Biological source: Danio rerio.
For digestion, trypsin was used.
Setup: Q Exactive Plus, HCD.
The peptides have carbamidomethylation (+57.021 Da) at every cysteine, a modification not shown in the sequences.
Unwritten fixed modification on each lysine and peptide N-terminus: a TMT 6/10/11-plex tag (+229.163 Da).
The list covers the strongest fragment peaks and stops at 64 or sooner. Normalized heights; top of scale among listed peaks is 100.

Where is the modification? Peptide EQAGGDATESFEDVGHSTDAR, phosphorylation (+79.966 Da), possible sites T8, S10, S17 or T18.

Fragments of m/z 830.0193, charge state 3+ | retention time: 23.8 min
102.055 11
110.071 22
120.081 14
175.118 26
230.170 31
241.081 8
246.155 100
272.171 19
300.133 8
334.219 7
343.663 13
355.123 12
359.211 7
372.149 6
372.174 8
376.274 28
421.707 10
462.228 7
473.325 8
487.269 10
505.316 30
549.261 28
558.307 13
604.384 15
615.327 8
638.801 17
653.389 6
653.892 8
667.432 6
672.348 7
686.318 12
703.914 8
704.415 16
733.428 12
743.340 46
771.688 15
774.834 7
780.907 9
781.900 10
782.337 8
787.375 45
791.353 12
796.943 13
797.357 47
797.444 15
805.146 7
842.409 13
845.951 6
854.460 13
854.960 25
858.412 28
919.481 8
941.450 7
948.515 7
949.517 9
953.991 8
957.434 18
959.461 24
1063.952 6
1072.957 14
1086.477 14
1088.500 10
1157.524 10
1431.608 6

Answer: S10 (EQAGGDATES[+79.9663]FEDVGHSTDAR). The observation of b8 at 959.461 and b9 at 1088.500 is consistent with S10 and inconsistent with T8. S10, not S17, is consistent with y5 at 549.261, y7 at 743.340 and y9 at 957.434. Modification at S10 explains y5 at 549.261, y7 at 743.340 and y9 at 957.434; modification at T18 does not.

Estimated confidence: 0.99
Explained peaks: 175.12 [y1] | 246.16 [y2] | 462.23 [y4] | 549.26 [y5] | 686.32 [y6] | 343.66 [y6 2+] | 743.34 [y7] | 372.17 [y7 2+] | 842.41 [y8] | 421.71 [y8 2+] | 957.43 [y9] | 1086.48 [y10] | 359.21 [b1] | 487.27 [b2] | 558.31 [b3] | 615.33 [b4] | 672.35 [b5] | 787.38 [b6] | 858.41 [b7] | 959.46 [b8] | 1088.50 [b9] | 1431.61 [y13-H3PO4] | 941.45 [b8-H2O] | 1157.52 [b10-H3PO4] | 1072.96 [b19-H3PO4 2+] | 797.36 [precursor-H3PO4 3+] | 102.06 [E immonium] | 110.07 [H immonium] | 120.08 [F immonium] | 230.17 [intact tag]